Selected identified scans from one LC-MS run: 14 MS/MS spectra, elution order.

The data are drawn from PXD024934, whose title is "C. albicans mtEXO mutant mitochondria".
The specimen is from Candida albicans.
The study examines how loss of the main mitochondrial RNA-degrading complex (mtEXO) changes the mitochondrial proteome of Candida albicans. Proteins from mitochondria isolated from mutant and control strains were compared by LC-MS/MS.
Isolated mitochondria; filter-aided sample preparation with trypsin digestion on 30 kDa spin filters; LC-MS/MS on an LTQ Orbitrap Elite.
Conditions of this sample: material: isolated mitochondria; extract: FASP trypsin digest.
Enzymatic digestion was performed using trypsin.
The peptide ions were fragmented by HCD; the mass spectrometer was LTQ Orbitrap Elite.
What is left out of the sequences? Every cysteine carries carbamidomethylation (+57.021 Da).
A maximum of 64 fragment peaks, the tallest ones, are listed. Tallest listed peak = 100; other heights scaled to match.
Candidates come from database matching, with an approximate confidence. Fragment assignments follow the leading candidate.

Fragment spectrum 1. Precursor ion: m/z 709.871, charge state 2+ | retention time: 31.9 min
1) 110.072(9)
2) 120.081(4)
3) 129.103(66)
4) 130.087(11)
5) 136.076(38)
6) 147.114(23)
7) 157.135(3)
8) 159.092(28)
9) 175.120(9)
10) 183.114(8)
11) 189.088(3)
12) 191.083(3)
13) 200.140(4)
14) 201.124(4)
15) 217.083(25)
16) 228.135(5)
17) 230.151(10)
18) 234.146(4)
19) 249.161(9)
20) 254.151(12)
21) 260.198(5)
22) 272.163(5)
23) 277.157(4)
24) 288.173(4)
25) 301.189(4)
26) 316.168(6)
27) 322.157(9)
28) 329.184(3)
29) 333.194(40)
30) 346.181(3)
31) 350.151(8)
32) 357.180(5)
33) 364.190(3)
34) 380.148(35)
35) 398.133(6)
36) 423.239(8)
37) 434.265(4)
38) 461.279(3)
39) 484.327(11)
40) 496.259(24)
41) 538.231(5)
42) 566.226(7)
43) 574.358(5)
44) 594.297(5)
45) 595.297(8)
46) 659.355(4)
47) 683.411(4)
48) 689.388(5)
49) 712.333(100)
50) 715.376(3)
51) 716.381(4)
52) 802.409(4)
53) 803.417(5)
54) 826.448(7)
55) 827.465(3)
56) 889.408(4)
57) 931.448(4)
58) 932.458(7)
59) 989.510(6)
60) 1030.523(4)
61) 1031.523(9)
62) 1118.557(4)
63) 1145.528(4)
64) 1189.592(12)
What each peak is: 147.114 y1 +K, 260.198 y2 +L, 461.279 y4 +SN, 574.358 y5 +L, 689.388 y6 +D, 826.448 y7 +H, 989.510 y8 +Y, 1118.557 y9 +E, 1189.592 y10 +A, 595.297 y10++, 230.151 b2 +TK, 301.189 b3 +A, 129.103 y1-H2O, 130.087 y1-NH3, 329.184 internal KAE, 110.072 immonium H, 136.076 immonium Y
Proposed peptide: TKAEYHDLSNLK
Confidence: 0.99
Other candidates: none

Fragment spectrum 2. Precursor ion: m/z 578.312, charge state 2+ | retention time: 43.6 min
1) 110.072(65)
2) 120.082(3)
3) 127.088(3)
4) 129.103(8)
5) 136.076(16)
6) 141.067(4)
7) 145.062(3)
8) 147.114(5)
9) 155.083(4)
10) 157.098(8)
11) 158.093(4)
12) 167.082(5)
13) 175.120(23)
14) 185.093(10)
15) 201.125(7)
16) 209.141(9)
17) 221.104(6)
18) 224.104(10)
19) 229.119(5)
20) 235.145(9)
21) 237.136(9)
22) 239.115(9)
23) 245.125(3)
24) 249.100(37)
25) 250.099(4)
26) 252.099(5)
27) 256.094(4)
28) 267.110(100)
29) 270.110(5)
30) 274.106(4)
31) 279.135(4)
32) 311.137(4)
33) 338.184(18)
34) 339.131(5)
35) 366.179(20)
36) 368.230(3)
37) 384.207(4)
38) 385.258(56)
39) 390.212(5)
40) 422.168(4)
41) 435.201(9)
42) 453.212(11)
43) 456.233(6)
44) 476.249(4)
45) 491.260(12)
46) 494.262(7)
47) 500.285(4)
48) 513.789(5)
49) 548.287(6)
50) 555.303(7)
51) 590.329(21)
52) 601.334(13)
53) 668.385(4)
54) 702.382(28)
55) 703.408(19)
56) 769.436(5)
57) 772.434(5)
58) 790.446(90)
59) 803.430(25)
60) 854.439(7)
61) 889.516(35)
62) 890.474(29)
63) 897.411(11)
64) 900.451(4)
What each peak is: 175.120 y1 +R, 390.212 y4 +GAS, 491.260 y5 +T, 590.329 y6 +V, 703.408 y7 +I, 790.446 y8 +S, 889.516 y9 +V, 513.789 y10++ +H, 267.110 b2 +(ac)-SH, 366.179 b3 +V, 453.212 b4 +S, 158.093 y1-NH3, 245.125 y2-NH3, 772.434 y8-H2O, 249.100 b2-H2O, 435.201 b4-H2O, 548.287 b5-H2O, 239.115 a2, 338.184 a3, 201.125 internal SI, 209.141 internal HV-CO, 237.136 internal HV, 110.072 immonium H
Proposed peptide: (ac)-SHVSIVTGASR
Confidence: 0.99
Other candidates: none

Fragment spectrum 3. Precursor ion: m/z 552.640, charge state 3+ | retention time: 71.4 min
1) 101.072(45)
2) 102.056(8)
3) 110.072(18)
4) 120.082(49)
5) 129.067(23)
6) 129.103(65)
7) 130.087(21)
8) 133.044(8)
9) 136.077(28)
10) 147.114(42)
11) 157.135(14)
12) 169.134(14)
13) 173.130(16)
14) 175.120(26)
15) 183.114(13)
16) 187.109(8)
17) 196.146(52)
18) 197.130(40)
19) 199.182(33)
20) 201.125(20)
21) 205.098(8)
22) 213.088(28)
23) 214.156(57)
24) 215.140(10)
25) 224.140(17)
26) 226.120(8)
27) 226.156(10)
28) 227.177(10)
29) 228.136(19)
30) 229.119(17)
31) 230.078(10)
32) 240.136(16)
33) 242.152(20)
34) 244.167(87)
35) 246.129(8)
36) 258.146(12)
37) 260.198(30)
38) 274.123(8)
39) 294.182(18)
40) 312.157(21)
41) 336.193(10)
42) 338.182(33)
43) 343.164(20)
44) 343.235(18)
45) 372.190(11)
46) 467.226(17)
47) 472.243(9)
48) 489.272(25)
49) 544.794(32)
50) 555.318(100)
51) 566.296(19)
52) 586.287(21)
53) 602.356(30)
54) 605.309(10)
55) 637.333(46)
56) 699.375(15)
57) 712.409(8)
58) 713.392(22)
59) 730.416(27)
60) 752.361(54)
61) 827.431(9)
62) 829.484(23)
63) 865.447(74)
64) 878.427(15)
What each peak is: 147.114 y1 +K, 260.198 y2 +L, 489.272 y4 +ND, 602.356 y5 +I, 730.416 y6 +Q, 829.484 y7 +V, 586.287 b5, 699.375 b6 +L, 827.431 b7 +Q, 129.103 y1-H2O, 130.087 y1-NH3, 472.243 y4-NH3, 712.409 y6-H2O, 713.392 y6-NH3, 187.109 a2, 101.072 immonium Q
Proposed peptide: VDKQDLQVQINDLK
Confidence: 0.99
Other candidates: none

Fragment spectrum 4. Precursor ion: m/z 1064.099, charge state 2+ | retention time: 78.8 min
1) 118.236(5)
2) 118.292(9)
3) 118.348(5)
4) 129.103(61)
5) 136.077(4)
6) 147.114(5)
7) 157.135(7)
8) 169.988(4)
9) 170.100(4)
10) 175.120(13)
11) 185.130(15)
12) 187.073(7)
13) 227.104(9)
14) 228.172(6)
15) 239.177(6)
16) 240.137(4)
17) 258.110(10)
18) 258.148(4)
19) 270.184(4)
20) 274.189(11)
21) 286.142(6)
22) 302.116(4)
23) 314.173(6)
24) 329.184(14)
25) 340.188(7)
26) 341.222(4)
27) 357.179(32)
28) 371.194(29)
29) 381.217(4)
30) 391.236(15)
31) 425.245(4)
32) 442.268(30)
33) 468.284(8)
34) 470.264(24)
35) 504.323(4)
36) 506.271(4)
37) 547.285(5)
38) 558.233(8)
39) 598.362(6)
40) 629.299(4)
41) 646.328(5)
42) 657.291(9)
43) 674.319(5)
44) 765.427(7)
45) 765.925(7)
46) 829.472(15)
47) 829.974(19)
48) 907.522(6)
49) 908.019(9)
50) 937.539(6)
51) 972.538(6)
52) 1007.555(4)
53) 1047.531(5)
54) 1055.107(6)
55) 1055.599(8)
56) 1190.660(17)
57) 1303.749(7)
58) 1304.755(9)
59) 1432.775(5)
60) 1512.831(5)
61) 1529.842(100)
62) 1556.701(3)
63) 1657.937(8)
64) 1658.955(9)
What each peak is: 175.120 y1 +R, 274.189 y2 +V, 547.285 y5 +GSE, 1190.660 y11, 1303.749 y12 +I, 1432.775 y13 +E, 1529.842 y14 +P, 765.427 y14++, 1657.937 y15 +K, 829.472 y15++, 907.522 y17++ +GV, 1007.555 y19++ +AE, 185.130 b2 +IA, 314.173 b3 +E, 371.194 b4 +G, 470.264 b5 +V, 598.362 b6 +K, 937.539 b9 +PEI, 157.135 a2, 442.268 a5, 187.073 internal EG, 227.104 internal PE, 228.172 internal VK, 240.137 internal LGS-H2O, 258.110 internal AEG, 258.148 internal LGS, 286.142 internal EGV, 340.188 internal PEI, 357.179 internal AEGV, 468.284 internal KPEI, 765.925 y14++ isotope, 829.974 y15++ isotope, 908.019 y17++ isotope, 1304.755 y12 isotope
Proposed peptide: IAEGVKPEIKPASFLGSEVR
Confidence: 0.99
Other candidates: none

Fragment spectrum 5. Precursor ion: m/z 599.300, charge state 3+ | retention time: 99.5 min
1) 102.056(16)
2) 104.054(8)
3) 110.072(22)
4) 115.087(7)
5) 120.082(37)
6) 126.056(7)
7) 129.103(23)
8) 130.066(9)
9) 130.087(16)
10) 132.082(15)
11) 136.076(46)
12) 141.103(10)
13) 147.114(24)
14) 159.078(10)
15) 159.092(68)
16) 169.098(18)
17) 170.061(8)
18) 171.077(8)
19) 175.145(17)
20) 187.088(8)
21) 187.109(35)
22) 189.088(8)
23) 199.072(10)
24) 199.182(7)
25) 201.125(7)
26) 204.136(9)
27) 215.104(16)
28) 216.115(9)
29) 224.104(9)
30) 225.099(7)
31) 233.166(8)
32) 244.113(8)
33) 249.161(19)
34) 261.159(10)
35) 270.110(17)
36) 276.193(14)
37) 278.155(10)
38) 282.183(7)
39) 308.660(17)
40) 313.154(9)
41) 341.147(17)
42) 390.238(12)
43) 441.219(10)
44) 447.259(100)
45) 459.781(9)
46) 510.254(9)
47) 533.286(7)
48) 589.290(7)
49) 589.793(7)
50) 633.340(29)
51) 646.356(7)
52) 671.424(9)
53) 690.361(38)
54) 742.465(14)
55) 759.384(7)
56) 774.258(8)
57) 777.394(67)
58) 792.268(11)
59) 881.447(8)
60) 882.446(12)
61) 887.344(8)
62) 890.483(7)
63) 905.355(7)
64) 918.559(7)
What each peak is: 147.114 y1 +K, 278.155 y2 +M, 441.219 y3 +Y, 882.446 y7, 510.254 y8++ +H, 589.290 y10++ +AS, 129.103 y1-H2O, 130.087 y1-NH3, 199.072 b2-H2O, 270.110 b3-H2O, 341.147 b4-H2O, 102.056 a1, 189.088 a2, 104.054 immonium M, 110.072 immonium H, 120.082 immonium F, 136.076 immonium Y, 589.793 y10++ isotope
Proposed peptide: ESAAFLASHNVIDYMK
Confidence: 0.90
Other candidates: none

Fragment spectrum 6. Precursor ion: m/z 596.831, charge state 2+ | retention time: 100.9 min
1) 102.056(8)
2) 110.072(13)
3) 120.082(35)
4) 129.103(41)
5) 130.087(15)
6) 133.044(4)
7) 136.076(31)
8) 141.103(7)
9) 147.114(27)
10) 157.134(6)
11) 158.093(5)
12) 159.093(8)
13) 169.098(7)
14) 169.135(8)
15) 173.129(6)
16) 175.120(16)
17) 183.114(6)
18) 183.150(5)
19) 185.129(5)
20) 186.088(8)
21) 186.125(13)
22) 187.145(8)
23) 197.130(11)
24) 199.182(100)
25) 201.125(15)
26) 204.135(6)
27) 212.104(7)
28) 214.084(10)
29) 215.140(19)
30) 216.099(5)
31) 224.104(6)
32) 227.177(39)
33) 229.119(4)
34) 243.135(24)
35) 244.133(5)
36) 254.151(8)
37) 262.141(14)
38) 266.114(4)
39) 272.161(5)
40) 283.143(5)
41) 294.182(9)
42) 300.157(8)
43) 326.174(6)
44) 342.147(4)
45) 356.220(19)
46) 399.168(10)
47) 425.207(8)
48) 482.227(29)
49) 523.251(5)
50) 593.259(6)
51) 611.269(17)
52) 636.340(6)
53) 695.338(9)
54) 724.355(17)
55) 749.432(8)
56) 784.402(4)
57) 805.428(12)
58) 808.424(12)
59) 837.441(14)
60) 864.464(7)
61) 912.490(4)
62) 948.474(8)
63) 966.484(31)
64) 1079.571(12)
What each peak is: 147.114 y1 +K, 262.141 y2 +D, 425.207 y3 +Y, 482.227 y4 +G, 611.269 y5 +E, 724.355 y6 +L, 837.441 y7 +L, 966.484 y8 +E, 1079.571 y9 +I, 227.177 b2 +II, 356.220 b3 +E, 129.103 y1-H2O, 130.087 y1-NH3, 244.133 y2-H2O, 593.259 y5-H2O, 948.474 y8-H2O, 199.182 a2, 215.140 internal IE-CO, 243.135 internal IE, 300.157 internal LEG, 102.056 immonium E, 136.076 immonium Y
Proposed peptide: IIELLEGYDK
Confidence: 0.99
Other candidates: none

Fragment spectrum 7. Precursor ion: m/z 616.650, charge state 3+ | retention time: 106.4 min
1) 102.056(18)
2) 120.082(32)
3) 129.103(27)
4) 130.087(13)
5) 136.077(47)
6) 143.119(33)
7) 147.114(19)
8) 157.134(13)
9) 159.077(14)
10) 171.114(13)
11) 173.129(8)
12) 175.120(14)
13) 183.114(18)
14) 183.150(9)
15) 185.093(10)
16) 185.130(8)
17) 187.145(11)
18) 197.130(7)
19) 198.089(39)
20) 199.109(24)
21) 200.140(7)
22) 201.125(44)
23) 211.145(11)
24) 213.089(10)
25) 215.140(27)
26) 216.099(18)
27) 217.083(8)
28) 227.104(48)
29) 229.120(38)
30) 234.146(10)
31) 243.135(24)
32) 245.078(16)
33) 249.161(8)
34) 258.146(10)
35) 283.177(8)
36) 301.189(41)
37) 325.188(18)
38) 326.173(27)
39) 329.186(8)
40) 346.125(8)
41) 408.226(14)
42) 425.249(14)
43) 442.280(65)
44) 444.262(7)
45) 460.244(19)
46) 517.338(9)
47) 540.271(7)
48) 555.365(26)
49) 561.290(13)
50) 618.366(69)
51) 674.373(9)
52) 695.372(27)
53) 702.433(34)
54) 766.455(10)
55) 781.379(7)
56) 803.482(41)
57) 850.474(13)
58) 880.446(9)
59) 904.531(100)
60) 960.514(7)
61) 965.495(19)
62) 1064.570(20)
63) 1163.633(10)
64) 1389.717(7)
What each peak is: 147.114 y1 +K, 517.338 y4 +KLE, 850.474 y7 +FAD, 965.495 y8 +D, 1064.570 y9 +V, 1163.633 y10 +V, 695.372 y12++ +PE, 229.120 b2 +LD, 129.103 y1-H2O, 130.087 y1-NH3, 258.146 y2-H2O, 201.125 a2, 102.056 immonium E, 120.082 immonium F
Proposed peptide: LDETPEVVDFADKLEK
Confidence: 0.99
Other candidates: none
Likely co-fragmented peptide: ASGITTFIPIGR/2 at m/z 616.86, with 159.077 b2, 175.120 y1, 216.099 b3, 329.186 b4, 442.280 y4, 555.365 y5, 702.433 y6, 803.482 y7, 904.531 y8

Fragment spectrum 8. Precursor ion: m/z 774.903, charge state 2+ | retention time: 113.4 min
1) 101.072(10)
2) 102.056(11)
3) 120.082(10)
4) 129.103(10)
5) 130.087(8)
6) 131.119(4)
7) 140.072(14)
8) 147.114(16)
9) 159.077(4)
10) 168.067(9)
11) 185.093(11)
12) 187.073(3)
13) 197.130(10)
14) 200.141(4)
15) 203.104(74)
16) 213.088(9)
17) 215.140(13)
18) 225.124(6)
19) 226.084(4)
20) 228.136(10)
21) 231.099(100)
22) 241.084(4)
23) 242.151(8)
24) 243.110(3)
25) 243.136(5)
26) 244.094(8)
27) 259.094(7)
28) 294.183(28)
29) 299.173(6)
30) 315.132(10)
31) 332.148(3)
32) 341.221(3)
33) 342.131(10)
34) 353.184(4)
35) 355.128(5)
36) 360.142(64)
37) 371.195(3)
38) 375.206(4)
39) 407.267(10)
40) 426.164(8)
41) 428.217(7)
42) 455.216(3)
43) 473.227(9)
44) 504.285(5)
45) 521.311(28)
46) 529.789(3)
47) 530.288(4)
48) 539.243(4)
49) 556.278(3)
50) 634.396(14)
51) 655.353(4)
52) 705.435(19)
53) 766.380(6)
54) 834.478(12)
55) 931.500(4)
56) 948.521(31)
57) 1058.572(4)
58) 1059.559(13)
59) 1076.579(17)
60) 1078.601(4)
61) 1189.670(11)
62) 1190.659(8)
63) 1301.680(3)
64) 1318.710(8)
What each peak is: 147.114 y1 +K, 294.183 y2 +F, 407.267 y3 +L, 521.311 y4 +N, 634.396 y5 +I, 705.435 y6 +A, 834.478 y7 +E, 948.521 y8 +N, 1076.579 y9 +Q, 1189.670 y10 +L, 1318.710 y11 +E, 231.099 b2 +TE, 360.142 b3 +E, 473.227 b4 +L, 129.103 y1-H2O, 130.087 y1-NH3, 504.285 y4-NH3, 931.500 y8-NH3, 1058.572 y9-H2O, 1059.559 y9-NH3, 529.789 y9-H2O++, 1301.680 y11-NH3, 213.088 b2-H2O, 342.131 b3-H2O, 455.216 b4-H2O, 203.104 a2, 332.148 a3, 200.141 internal IN-CO, 215.140 internal EL-CO, 225.124 internal EL-H2O, 226.084 internal NE-H2O, 228.136 internal IN, 241.084 internal EE-H2O, 242.151 internal LQ, 243.110 internal QN, 243.136 internal EL, 244.094 internal NE, 259.094 internal EE, 299.173 internal AIN, 315.132 internal NEA, 341.221 internal INL, 353.184 internal ELQ-H2O, 371.195 internal ELQ, 375.206 internal NLF, 428.217 internal NEAI, 101.072 immonium Q, 102.056 immonium E, 120.082 immonium F
Proposed peptide: TEELQNEAINLFK
Confidence: 0.99
Other candidates: none

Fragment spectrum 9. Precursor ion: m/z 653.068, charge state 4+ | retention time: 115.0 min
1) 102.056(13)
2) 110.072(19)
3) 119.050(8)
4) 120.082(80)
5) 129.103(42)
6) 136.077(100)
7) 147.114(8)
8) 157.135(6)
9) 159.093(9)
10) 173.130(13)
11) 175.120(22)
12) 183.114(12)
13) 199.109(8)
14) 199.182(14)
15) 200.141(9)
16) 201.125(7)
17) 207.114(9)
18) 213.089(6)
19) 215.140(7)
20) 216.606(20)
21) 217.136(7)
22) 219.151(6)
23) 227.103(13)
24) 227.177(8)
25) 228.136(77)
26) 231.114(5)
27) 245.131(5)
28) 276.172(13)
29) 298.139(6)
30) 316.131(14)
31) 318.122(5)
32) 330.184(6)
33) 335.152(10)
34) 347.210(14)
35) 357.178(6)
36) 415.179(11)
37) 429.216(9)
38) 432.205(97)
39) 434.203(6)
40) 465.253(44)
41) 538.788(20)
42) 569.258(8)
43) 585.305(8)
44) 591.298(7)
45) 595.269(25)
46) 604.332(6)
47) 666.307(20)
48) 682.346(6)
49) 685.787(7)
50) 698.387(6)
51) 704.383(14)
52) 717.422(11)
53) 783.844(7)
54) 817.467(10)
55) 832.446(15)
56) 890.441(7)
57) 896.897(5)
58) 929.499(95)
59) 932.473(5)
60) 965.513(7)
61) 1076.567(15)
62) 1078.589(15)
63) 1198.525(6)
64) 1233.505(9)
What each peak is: 175.120 y1 +R, 335.152 y2 +C, 432.205 y3 +P, 216.606 y3++, 595.269 y4 +Y, 298.139 y4++, 666.307 y5 +A, 1233.505 y10, 685.787 y11++ +H, 783.844 y13++ +PV, 896.897 y15++ +PE, 276.172 b2 +FK, 591.298 b4 +WE, 704.383 b5 +I, 817.467 b6 +L, 318.122 y2-NH3, 415.179 y3-NH3, 199.109 internal PE-CO, 199.182 internal IL-CO, 227.103 internal PE, 227.177 internal IL, 316.131 internal WE, 429.216 internal WEI, 102.056 immonium E, 110.072 immonium H, 120.082 immonium F, 136.077 immonium Y, 159.093 immonium W
Proposed peptide: FKWEILPEPVHGMYSEAYPCR
Confidence: 0.99
Other candidates: none

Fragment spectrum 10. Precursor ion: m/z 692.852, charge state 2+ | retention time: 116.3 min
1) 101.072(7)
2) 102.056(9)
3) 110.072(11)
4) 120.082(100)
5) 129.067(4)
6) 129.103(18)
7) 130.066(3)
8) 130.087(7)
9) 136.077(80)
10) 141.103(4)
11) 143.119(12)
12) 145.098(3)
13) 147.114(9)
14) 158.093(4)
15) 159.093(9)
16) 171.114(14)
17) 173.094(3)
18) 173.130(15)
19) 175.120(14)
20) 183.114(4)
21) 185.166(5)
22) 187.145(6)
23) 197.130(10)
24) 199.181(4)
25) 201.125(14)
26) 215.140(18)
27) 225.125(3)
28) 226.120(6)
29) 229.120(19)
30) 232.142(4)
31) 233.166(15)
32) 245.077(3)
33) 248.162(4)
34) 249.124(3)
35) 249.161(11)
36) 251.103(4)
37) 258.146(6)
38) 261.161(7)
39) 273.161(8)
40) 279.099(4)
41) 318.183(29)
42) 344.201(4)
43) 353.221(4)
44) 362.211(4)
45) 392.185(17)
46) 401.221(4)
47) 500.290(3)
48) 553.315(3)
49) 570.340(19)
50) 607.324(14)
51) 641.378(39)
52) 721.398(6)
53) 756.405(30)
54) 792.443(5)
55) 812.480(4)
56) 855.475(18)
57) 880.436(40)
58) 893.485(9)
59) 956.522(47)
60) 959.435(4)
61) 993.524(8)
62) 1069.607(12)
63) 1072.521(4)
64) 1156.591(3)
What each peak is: 175.120 y1 +R, 607.324 y5, 880.436 y7 +WS, 993.524 y8 +I, 1156.591 y9 +Y, 229.120 b2 +ID, 392.185 b3 +Y, 158.093 y1-NH3, 201.125 a2, 120.082 immonium F, 136.077 immonium Y, 159.093 immonium W
Proposed peptide: IDYIWSPSFTR
Confidence: 0.99
Other candidates: none

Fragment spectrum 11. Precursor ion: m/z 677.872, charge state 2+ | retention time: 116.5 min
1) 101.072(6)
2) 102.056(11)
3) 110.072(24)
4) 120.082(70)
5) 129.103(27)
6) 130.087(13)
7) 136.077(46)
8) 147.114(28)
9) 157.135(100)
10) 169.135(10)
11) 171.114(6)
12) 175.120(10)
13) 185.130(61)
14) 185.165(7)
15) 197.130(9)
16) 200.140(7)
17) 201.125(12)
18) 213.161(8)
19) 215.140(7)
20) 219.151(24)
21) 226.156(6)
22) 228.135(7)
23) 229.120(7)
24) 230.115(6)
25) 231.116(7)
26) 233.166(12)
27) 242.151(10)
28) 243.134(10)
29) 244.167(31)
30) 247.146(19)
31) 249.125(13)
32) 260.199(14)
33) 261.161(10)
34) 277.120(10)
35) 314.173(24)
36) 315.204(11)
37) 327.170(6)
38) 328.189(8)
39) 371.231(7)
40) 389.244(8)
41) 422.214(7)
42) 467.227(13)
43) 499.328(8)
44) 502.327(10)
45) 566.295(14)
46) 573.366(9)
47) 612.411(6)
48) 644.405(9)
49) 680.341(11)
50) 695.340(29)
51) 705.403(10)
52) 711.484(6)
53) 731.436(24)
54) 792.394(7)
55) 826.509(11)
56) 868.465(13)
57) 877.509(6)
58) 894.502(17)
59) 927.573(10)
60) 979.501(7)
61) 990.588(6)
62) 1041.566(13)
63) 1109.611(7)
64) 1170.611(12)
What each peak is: 147.114 y1 +K, 260.199 y2 +L, 389.244 y3 +E, 502.327 y4 +L, 573.366 y5 +A, 644.405 y6 +A, 731.436 y7 +S, 894.502 y8 +Y, 1041.566 y9 +F, 1170.611 y10 +E, 185.130 b2 +AI, 314.173 b3 +E, 129.103 y1-H2O, 130.087 y1-NH3, 371.231 y3-H2O, 157.135 a2, 215.140 internal IE-CO, 230.115 internal SAA, 243.134 internal IE, 249.125 internal EF-CO, 277.120 internal EF, 102.056 immonium E, 120.082 immonium F, 136.077 immonium Y
Proposed peptide: AIEFYSAALELK
Confidence: 0.99
Other candidates: none
Likely co-fragmented peptide: DLTHVEPPSNIDVILAAPK/3 at m/z 677.04, with 229.120 b2, 244.167 y2, 315.204 y3, 467.227 b4, 499.328 y5, 566.295 b5, 612.411 y6, 695.340 b6, 711.484 y7, 792.394 b7, 826.509 y8

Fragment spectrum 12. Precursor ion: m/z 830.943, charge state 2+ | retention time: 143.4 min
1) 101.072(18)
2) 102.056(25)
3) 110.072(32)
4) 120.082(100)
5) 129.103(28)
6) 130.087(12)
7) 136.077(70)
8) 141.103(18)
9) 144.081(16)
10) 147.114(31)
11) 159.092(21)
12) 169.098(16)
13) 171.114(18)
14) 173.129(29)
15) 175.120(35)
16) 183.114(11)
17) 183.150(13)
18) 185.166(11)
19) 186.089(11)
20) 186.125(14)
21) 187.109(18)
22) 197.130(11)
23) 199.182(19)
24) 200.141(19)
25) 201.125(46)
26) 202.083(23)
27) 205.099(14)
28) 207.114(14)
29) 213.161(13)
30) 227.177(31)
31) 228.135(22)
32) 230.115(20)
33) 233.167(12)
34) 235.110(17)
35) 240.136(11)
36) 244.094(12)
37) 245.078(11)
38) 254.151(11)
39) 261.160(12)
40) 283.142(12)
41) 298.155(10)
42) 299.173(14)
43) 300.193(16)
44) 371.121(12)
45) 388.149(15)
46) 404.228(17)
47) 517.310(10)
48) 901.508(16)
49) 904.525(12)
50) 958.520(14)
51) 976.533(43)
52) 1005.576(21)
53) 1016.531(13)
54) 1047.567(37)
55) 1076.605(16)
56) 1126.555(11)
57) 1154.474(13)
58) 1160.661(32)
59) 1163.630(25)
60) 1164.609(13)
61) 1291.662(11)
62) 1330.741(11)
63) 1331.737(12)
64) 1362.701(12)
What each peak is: 175.120 y1 +R, 976.533 y7, 1047.567 y8 +A, 1160.661 y9 +I, 202.083 b2 +NS, 388.149 b4 +EG, 958.520 y7-H2O, 371.121 b4-NH3, 102.056 immonium E, 136.077 immonium Y, 159.092 immonium W
Proposed peptide: NSEGIIAPYIEIWR
Confidence: 0.99
Other candidates: none

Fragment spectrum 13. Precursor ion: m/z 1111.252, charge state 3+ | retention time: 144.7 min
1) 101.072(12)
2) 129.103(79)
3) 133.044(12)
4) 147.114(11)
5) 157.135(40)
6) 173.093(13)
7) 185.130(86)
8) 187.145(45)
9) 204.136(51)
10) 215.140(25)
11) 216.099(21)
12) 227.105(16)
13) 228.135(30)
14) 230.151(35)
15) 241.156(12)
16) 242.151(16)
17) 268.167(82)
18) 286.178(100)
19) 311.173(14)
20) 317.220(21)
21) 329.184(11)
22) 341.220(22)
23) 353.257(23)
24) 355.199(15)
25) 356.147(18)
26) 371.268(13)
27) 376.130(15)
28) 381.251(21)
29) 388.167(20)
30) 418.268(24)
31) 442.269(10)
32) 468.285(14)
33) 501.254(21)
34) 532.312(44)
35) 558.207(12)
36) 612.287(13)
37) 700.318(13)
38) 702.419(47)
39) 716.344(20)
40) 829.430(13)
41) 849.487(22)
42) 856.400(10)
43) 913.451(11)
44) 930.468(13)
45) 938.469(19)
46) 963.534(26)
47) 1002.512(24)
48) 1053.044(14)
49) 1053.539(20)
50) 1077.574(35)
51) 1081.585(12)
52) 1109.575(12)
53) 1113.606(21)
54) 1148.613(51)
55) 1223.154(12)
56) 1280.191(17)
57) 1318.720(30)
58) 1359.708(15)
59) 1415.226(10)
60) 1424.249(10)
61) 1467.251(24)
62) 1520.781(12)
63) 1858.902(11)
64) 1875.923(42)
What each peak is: 147.114 y1 +K, 204.136 y2 +G, 317.220 y3 +L, 418.268 y4 +T, 532.312 y5 +N, 702.419 y7 +GL, 849.487 y8 +F, 963.534 y9 +N, 1077.574 y10 +N, 1148.613 y11 +A, 1318.720 y13 +GL, 1520.781 y15 +SD, 1875.923 y18 +PEE, 938.469 y18++, 1002.512 y19++ +K, 1053.044 y20++ +T, 1109.575 y21++ +I, 1223.154 y23++ +NL, 1359.708 y25++ +CL, 1467.251 y27++ +SQ, 185.130 b2 +LA, 286.178 b3 +T, 129.103 y1-H2O, 1858.902 y18-NH3, 1415.226 y26-NH3++, 268.167 b3-H2O, 381.251 b4-H2O, 468.285 b5-H2O, 157.135 a2, 173.093 internal AT, 187.145 internal TL-CO, 215.140 internal TL, 216.099 internal SQ, 227.105 internal PE, 228.135 internal LN, 230.151 internal TK, 242.151 internal GLA, 311.173 internal LSQ-H2O, 329.184 internal LSQ, 341.220 internal LNL, 355.199 internal KPE, 356.147 internal PEE, 376.130 internal SQC, 388.167 internal CLN, 442.269 internal NLIT, 501.254 internal CLNL, 558.207 internal PEESD, 101.072 immonium Q, 133.044 immonium C(cam), 1053.539 y20++ isotope
Proposed peptide: LATLSQCLNLITKPEESDGLANNFGLNTLGK
Confidence: 0.99
Other candidates: none

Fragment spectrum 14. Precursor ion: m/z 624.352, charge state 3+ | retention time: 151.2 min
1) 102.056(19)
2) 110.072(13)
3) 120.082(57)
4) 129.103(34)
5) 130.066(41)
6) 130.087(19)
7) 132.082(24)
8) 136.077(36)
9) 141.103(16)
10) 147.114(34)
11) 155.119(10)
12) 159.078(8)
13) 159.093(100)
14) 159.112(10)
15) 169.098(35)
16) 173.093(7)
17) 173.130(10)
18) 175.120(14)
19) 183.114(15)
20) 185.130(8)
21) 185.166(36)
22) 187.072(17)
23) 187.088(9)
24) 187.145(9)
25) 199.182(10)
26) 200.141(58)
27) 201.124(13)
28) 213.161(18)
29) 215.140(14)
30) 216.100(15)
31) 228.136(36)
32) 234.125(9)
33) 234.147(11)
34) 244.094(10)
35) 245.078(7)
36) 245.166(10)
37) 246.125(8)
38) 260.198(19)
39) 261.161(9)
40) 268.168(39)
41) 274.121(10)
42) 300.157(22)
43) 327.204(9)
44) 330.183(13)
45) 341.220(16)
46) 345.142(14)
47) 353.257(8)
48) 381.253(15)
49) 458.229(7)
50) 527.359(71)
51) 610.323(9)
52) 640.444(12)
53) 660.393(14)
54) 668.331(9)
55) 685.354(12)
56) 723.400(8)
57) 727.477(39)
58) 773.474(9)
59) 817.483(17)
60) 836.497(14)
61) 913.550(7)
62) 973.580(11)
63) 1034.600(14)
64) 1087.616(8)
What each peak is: 147.114 y1 +K, 260.198 y2 +I, 527.359 y5 +PAV, 640.444 y6 +I, 727.477 y7 +S, 913.550 y8 +W, 1087.616 y10 +SS, 228.136 b2 +NL, 341.220 b3 +L, 685.354 b6 +TNE, 129.103 y1-H2O, 130.087 y1-NH3, 668.331 b6-NH3, 200.141 a2, 268.168 internal PAV, 345.142 internal TNE, 381.253 internal IPAV, 458.229 internal LTNE, 102.056 immonium E, 159.093 immonium W
Proposed peptide: NLLTNEVSSWSIPAVIK
Confidence: 0.99
Other candidates: none